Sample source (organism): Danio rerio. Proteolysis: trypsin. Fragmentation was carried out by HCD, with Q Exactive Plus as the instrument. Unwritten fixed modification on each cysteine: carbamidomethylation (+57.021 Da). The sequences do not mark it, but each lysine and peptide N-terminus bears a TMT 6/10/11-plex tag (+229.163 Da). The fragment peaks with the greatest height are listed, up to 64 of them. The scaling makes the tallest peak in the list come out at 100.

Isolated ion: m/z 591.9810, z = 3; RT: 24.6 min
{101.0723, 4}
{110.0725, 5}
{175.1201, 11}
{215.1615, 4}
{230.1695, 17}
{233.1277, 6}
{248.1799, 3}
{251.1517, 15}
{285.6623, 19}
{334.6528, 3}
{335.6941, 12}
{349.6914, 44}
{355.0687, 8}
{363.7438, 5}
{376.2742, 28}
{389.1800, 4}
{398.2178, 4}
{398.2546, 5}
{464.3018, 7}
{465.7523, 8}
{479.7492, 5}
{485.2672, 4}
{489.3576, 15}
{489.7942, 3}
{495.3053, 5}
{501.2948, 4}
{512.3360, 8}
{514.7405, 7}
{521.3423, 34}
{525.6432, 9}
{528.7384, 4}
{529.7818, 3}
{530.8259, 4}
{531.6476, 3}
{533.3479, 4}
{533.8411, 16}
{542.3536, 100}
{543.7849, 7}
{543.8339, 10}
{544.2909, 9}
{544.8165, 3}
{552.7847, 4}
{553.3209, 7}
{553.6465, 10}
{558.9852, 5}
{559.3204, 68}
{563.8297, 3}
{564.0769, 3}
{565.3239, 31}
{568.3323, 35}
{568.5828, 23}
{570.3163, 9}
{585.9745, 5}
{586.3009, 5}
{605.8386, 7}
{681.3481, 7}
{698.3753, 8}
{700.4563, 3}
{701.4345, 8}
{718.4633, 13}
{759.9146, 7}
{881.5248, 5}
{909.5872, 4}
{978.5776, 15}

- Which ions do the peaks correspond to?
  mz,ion
376.2742,y(1) +K
489.3576,y(2) +L
718.4633,y(4) +QT
881.5248,y(5) +Y
978.5776,y(6) +P
489.7942,y(6)^2+
501.2948,b(2) +RD
251.1517,b(2)^2+
334.6528,b(3)^2+ +S[+79.9663]
528.7384,b(6)^2+ +QPY
700.4563,y(4)-H2O
701.4345,y(4)-NH3
544.8165,y(7)-H2O^2+
570.3163,b(3)-H3PO4
285.6623,b(3)-H3PO4^2+
698.3753,b(4)-H3PO4
349.6914,b(4)-H3PO4^2+
398.2178,b(5)-H3PO4^2+
479.7492,b(6)-H3PO4^2+
559.3204,precursor-H3PO4^3+
585.9745,precursor-H2O^3+
586.3009,precursor-NH3^3+
389.1800,internal-QPY
230.1695,intact tag

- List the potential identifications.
  RDS[+79.9663]QPYQTLK (confidence 99%)